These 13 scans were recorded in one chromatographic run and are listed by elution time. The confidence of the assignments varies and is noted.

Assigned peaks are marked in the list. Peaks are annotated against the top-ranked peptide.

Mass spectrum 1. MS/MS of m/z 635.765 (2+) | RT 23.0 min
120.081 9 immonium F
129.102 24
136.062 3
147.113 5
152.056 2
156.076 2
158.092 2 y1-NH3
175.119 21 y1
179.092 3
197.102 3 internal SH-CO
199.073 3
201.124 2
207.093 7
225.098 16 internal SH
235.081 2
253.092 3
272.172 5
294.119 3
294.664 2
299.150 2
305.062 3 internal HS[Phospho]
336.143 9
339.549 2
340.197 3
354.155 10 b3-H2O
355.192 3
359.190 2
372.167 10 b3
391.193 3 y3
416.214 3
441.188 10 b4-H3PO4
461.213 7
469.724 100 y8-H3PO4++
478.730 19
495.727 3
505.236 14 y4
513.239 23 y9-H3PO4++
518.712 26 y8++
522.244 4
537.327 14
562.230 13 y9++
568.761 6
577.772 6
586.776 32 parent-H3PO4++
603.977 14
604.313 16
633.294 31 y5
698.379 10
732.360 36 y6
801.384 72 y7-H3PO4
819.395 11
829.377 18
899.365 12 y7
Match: FSHS[Phospho]VQNSER
P(correct): 0.99
Alternatives: -
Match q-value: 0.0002

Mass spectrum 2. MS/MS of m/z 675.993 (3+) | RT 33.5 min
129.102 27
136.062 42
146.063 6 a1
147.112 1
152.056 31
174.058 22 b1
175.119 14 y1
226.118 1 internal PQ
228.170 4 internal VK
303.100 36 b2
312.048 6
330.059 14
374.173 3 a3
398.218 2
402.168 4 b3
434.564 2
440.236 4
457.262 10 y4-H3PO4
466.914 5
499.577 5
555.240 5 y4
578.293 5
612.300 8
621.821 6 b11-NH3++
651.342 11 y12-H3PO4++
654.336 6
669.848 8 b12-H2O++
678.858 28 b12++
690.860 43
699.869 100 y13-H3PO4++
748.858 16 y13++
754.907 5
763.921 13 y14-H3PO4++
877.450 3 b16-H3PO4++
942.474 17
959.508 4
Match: [Acetyl]-MEVKPPPGRPQPDS[Phospho]GRR
P(correct): 0.99
Alternatives: -
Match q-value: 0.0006

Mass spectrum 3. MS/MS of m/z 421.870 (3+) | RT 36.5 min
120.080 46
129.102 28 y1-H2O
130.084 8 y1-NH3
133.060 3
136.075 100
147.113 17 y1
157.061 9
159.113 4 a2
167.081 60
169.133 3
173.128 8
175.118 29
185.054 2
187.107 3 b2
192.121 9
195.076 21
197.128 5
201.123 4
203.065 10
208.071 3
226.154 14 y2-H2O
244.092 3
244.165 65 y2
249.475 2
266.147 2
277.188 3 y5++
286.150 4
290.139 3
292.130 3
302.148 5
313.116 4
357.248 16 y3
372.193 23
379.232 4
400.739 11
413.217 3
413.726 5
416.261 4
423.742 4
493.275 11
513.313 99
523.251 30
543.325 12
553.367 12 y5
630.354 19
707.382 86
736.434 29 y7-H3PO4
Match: VSDQNS[Phospho]PVLPK
P(correct): 0.99
Alternatives: -
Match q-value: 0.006

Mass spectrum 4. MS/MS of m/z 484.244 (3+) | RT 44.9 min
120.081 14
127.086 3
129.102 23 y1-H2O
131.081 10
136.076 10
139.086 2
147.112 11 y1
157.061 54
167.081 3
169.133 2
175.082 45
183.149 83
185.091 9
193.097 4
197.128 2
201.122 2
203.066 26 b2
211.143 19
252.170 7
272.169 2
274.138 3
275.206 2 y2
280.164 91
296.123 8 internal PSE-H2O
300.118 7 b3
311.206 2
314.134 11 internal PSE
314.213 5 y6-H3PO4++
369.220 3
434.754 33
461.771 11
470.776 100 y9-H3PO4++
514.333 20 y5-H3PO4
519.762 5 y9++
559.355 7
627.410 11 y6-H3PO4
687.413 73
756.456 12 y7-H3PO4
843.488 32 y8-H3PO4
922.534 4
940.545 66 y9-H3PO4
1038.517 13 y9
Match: SDPIPSELGS[Phospho]LKK
P(correct): 0.99
Alternatives: -

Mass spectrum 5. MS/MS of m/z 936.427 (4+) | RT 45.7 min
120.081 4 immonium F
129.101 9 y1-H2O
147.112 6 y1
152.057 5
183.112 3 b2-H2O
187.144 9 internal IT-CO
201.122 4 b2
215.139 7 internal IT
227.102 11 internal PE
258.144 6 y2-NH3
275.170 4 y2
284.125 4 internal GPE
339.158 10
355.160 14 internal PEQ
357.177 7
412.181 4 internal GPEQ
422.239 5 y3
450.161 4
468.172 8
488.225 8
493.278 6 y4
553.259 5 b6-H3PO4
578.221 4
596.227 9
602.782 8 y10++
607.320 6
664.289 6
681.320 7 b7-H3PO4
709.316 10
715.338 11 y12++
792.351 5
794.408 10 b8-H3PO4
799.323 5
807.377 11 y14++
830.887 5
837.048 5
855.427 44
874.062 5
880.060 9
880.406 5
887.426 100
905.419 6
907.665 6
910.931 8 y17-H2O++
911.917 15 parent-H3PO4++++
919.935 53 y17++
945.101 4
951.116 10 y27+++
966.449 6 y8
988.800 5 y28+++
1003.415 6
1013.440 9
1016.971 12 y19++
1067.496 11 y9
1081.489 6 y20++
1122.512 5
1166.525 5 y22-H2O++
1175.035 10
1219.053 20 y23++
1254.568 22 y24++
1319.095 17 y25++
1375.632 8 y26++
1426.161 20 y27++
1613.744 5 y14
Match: LSS[Phospho]GPEQITLEASSTEGHPGAPSPQHTDQTEAFQK
P(correct): 0.80
Alternatives: LS[Phospho]SGPEQITLEASSTEGHPGAPSPQHTDQTEAFQK - 0.20
These differ only in where the modification sits.

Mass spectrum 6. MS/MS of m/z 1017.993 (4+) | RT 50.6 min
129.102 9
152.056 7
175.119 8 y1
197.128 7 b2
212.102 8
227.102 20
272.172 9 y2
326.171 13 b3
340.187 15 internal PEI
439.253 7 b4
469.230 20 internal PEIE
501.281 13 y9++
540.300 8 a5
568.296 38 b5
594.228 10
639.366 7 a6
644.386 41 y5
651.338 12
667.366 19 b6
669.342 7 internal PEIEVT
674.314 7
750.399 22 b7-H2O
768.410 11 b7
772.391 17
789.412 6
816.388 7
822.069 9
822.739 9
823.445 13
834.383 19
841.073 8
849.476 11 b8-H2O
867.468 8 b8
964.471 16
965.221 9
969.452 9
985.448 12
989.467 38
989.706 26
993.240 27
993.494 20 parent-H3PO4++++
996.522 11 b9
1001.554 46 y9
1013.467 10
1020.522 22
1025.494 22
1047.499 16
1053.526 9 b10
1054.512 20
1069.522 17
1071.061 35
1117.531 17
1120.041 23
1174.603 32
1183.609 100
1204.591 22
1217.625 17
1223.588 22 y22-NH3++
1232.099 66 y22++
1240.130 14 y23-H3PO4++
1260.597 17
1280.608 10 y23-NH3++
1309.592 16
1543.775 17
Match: VPEIEVTVEGPNNNNPQTSAVRT[Phospho]PTQTNGSNVPFKPR
P(correct): 0.35
Alternatives: VPEIEVTVEGPNNNNPQTS[Phospho]AVRTPTQTNGSNVPFKPR - 0.25; VPEIEVTVEGPNNNNPQT[Phospho]SAVRTPTQTNGSNVPFKPR - 0.15; VPEIEVTVEGPNNNNPQTSAVRTPT[Phospho]QTNGSNVPFKPR - 0.10
These differ only in where the modification sits.

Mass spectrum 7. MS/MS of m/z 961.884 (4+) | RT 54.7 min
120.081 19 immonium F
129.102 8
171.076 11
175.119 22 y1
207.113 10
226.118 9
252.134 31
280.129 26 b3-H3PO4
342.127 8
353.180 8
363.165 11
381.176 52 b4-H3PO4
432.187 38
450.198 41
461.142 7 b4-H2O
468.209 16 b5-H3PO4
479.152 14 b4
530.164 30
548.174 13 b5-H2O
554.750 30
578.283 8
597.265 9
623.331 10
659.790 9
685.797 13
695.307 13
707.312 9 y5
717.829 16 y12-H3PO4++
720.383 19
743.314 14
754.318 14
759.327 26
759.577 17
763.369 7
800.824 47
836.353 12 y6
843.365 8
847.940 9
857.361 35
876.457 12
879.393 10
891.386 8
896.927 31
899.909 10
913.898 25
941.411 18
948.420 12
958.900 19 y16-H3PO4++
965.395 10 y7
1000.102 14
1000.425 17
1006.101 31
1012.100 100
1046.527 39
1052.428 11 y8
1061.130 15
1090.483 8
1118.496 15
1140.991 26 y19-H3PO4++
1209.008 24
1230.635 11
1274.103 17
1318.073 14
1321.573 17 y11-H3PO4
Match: [Gln->pyro-Glu]-QS[Phospho]VTSFPDADAFHHQVHDDDLLS[Phospho]SSEEEC[Carbamidomethyl]KDR
P(correct): 0.45
Alternatives: [Gln->pyro-Glu]-QS[Phospho]VTSFPDADAFHHQVHDDDLLSS[Phospho]SEEEC[Carbamidomethyl]KDR - 0.40
These differ only in where the modification sits.

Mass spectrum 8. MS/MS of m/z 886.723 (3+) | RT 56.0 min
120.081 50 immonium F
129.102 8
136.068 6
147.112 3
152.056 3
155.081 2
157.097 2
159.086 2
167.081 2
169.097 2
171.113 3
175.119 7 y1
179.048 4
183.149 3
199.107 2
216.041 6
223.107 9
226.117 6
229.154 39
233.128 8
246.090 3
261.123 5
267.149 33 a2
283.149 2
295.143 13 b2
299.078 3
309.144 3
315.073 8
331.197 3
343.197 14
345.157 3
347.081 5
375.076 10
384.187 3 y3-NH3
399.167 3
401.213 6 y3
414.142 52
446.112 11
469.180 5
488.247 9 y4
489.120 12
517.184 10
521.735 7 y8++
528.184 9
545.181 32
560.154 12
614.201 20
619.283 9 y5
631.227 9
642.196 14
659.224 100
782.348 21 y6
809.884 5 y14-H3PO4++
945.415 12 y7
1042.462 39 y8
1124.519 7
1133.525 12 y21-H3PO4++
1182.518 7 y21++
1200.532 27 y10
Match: FFSSETTAAHS[Phospho]LVGTPYYMSPER
P(correct): 0.85
Alternatives: -

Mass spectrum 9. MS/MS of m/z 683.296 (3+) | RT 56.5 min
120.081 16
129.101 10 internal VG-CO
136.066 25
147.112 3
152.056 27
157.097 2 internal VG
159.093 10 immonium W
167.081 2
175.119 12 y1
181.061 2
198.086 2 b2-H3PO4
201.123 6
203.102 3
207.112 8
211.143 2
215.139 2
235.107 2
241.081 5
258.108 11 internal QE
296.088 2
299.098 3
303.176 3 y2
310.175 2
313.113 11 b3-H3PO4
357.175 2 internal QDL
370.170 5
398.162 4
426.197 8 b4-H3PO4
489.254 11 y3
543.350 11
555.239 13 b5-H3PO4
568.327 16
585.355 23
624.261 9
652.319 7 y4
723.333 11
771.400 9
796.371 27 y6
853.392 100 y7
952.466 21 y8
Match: S[Phospho]QDLESVQEVGGSYWQR
P(correct): 0.98
Alternatives: -
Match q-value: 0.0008

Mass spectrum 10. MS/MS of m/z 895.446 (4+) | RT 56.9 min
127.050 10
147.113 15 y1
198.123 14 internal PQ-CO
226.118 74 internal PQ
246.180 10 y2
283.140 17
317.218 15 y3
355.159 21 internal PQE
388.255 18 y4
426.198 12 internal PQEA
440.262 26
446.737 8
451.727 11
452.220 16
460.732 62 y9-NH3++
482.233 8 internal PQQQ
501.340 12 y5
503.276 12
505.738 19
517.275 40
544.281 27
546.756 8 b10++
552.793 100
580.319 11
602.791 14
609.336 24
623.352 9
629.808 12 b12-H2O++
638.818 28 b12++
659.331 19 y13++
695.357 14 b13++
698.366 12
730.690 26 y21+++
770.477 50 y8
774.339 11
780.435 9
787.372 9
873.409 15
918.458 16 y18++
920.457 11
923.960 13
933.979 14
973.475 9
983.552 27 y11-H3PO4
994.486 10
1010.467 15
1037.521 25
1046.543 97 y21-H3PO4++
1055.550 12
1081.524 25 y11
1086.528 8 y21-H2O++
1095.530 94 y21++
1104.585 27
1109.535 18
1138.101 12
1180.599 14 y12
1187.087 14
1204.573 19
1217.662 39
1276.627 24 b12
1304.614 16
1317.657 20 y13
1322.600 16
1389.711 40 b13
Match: GDPQQQSITHIAIPQEAYNAVHVSGS[Phospho]PTALAAVK
P(correct): 0.85
Alternatives: GDPQQQSITHIAIPQEAYNAVHVS[Phospho]GSPTALAAVK - 0.05
These differ only in where the modification sits.
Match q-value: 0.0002

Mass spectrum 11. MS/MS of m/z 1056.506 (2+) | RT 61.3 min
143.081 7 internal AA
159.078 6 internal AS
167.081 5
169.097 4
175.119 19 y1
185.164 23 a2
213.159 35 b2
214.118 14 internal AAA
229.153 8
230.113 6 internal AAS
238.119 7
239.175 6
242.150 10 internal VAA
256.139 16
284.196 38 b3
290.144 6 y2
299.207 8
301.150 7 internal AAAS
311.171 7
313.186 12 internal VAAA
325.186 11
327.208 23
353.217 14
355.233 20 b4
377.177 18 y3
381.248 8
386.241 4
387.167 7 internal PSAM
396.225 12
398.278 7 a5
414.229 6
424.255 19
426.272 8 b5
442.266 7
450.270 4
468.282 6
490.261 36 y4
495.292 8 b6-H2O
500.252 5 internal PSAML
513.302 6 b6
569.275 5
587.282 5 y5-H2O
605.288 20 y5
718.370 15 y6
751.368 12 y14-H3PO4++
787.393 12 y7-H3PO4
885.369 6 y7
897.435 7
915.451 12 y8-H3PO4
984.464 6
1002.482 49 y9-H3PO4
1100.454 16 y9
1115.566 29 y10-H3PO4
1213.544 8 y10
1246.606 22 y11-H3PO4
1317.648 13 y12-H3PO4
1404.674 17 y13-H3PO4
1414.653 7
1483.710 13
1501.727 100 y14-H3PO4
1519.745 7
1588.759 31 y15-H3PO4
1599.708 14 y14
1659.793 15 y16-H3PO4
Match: LVAAASPSAMLSQS[Phospho]LDLSDR
P(correct): 0.99
Alternatives: -
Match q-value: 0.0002

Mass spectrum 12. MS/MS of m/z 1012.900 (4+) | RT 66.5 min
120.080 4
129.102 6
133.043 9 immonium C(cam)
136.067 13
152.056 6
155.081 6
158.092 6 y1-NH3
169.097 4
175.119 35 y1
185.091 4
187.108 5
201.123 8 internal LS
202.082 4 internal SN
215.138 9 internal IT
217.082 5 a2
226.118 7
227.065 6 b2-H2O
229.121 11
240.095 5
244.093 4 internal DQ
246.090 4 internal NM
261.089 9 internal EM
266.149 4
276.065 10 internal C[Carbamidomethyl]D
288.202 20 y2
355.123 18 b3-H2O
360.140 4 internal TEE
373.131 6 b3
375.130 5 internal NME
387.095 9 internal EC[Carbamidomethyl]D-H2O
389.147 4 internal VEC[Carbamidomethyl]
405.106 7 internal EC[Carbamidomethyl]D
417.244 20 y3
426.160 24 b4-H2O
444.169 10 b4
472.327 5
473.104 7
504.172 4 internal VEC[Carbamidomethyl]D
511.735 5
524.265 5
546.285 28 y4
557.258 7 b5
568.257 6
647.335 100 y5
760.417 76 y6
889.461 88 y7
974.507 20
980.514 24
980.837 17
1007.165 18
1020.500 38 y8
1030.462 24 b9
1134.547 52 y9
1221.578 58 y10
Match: EDQALSKEEEMET[Phospho]ES[Phospho]DAEVEC[Carbamidomethyl]DLSNMEITEELR
P(correct): 0.65
Alternatives: EDQALS[Phospho]KEEEMETES[Phospho]DAEVEC[Carbamidomethyl]DLSNMEITEELR - 0.15; EDQALS[Phospho]KEEEMET[Phospho]ESDAEVEC[Carbamidomethyl]DLSNMEITEELR - 0.10
These differ only in where the modification sits.

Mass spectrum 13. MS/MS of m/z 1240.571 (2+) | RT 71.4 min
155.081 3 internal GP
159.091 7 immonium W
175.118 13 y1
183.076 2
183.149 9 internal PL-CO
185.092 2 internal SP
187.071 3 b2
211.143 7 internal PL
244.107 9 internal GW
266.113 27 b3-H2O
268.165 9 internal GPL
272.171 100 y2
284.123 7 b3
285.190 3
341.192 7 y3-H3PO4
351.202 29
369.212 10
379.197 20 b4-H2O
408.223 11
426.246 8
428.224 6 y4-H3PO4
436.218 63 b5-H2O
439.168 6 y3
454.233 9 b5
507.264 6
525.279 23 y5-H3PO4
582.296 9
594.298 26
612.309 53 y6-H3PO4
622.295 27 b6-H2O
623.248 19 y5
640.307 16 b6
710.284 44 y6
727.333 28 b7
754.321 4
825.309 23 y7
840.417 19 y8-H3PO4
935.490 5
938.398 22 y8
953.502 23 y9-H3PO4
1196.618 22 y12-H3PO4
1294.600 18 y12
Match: EGPLGWSSDGSLGSVLLDSPSS[Phospho]PR
P(correct): 0.99
Alternatives: -
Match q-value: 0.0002

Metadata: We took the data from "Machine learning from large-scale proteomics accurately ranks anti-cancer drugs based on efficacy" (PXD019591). The sample material stems from Homo sapiens. Protease: trypsin. Note that the instrument was Q Exactive Plus.